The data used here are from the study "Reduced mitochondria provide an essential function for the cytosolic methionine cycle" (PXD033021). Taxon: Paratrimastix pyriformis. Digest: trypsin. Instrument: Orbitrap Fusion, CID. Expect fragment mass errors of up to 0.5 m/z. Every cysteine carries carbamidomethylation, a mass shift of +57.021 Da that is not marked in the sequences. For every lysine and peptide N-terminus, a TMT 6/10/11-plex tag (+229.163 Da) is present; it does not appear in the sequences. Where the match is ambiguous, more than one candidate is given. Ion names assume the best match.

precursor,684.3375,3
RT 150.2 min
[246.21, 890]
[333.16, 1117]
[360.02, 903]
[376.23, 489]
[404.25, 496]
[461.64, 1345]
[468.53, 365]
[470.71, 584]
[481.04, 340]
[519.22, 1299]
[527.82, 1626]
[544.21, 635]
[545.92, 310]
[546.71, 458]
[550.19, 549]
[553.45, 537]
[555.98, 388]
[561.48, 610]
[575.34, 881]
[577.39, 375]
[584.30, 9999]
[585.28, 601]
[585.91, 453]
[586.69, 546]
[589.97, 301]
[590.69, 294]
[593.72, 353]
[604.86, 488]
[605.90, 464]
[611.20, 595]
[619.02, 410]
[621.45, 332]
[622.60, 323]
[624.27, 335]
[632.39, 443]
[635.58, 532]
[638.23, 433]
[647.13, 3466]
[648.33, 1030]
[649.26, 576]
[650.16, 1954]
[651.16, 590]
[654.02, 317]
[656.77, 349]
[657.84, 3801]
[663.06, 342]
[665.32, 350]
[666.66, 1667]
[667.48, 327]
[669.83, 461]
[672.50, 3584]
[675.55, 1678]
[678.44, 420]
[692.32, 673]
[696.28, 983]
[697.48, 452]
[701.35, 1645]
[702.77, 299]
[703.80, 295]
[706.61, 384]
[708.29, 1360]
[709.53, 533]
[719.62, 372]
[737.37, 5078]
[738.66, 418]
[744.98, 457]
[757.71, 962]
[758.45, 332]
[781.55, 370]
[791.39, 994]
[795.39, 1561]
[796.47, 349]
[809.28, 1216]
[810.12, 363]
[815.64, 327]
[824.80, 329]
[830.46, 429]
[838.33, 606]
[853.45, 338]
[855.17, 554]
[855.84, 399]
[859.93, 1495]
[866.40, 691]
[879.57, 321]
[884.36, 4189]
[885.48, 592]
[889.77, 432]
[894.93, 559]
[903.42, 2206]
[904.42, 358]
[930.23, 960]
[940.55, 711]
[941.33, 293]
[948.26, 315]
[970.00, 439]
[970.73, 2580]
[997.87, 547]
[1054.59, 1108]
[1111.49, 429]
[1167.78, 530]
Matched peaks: 246.21 y2, 333.16 y3, 404.25 y4, 519.22 y5, 527.82 b7^2, 575.34 b8-H2O^2, 577.39 b3, 584.30 b8^2, 650.16 y6, 651.16 y6 13C, 657.84 b9^2, 672.50 y12^2, 701.35 b10^2, 708.29 b4, 737.37 y7, 791.39 b5-H2O, 809.28 b5, 810.12 b5 13C, 859.93 b13^2, 884.36 y8, 885.48 y8 13C, 903.42 b14^2, 940.55 b6, 1054.59 b7, 1111.49 y10
Match: AIYMTMNLFSMDASAR (prob. 99%)
Mods: only the fixed ones; Mass error: +0.9 ppm; From protein: V-type proton ATPase subunit a (PAPYR_10425, A0ABQ8U8U1); Protein's organism: Paratrimastix pyriformis; Neutral mass: 2049.991 Da; Order not fixed by the main ion series: A1-Y3, A15-R16